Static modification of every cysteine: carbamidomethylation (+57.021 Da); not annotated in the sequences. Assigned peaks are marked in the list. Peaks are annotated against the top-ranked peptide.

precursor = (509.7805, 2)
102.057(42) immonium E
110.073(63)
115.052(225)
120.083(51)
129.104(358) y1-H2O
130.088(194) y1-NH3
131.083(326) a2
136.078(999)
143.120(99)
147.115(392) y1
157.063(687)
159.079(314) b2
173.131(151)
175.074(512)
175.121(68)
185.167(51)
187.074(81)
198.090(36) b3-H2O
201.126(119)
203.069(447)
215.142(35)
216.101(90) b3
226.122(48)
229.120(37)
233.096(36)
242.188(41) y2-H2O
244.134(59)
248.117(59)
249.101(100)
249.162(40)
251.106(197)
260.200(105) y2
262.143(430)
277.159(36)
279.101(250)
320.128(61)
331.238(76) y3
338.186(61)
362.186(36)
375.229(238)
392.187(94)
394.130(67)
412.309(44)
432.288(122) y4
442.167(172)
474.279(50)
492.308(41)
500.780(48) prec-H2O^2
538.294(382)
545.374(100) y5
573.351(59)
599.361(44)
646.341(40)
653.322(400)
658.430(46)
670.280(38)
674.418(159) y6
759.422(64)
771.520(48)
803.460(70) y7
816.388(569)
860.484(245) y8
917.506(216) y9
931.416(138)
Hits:
#1 TGGEELTALK: 0.99
Modifications: none
Cleavages seen: 9 of 9
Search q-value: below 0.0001
Organism: Carnobacterium divergens
Observed mass: 1017.546 Da
Likely also present: SDYDYLDK/2 at m/z 509.73, with 203.069 b2, 262.143 y2, 375.229 y3, 538.294 y4, 653.322 y5, 816.388 y6, 931.416 y7

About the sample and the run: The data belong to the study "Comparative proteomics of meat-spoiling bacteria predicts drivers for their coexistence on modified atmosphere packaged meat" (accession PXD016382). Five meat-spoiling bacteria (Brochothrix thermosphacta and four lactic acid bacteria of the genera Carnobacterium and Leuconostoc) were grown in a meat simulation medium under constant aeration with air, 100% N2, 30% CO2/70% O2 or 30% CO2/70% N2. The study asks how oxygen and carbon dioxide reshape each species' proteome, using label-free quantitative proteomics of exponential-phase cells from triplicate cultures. Experimental condition: material: bacterial cells; medium: meat simulation medium; time: exponential growth phase. The digestion used trypsin. The peptide ions were fragmented by HCD; the mass spectrometer was Q Exactive HF-X.